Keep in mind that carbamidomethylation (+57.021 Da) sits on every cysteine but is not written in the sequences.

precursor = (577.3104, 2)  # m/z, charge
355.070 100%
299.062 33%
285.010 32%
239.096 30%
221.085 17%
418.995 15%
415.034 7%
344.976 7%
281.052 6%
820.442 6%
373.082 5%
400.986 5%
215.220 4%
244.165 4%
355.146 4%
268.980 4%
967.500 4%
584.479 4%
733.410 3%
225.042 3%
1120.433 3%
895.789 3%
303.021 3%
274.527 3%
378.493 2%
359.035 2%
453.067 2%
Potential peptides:
1. VSFSSTK(+72.02)TPK (very weak, 35%)
Observed mass: 1152.606 Da
Peak identities: 820.44 y7 | 244.17 y2 | 967.50 y8 | 733.41 y6

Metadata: Species sampled: Homo sapiens. The sample: strain: HepG2; material: cells; health: hepatoblastoma; genotype: SIRT1 knockout; extract: lysine lactylation peptide enrichment (pan anti-Kla). Digestion: trypsin. The spectra come from Q Exactive HF, and fragmentation was by HCD.